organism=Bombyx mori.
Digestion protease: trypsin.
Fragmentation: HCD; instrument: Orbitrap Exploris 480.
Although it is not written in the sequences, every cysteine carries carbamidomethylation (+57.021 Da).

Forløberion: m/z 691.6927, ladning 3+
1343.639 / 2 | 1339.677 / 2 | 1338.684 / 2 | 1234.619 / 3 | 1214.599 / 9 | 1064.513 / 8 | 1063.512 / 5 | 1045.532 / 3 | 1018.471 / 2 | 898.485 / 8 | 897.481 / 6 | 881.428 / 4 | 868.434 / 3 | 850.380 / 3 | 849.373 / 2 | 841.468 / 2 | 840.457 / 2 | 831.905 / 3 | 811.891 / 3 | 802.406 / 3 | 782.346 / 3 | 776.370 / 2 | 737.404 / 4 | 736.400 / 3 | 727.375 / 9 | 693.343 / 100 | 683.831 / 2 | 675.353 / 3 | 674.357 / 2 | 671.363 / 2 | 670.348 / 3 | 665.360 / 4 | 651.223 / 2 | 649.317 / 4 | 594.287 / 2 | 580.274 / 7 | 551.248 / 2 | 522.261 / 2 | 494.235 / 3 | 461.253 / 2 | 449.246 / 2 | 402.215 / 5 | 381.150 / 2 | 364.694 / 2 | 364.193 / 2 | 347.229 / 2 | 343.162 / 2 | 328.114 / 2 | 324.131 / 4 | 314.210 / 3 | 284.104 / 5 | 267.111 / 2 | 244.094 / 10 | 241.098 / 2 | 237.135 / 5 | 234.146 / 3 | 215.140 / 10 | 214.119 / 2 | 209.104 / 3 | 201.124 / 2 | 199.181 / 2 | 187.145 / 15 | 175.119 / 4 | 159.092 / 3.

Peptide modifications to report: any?
No, there is none to report.

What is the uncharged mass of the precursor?
Take the m/z, subtract 1.00728, multiply what remains by 3, and you get 2072.056 Da.

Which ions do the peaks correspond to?
234.146: y2 +SK
347.229: y3 +L
670.348: y6 +GHE
727.375: y7 +G
364.193: y7(2+)
840.457: y8 +L
897.481: y9 +G
449.246: y9(2+)
215.140: b2 +TL
314.210: b3 +V
736.400: b7
1063.512: b10 +PDD
187.145: a2
201.124: internal LS
209.104: internal HA
237.135: internal VH
267.111: internal HE
324.131: internal HAD
328.114: internal DPD
381.150: internal GGHE

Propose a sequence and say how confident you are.
TLVVHADPDDLGLGGHELSK
Posterior probability: 99%
Other possibilities: none found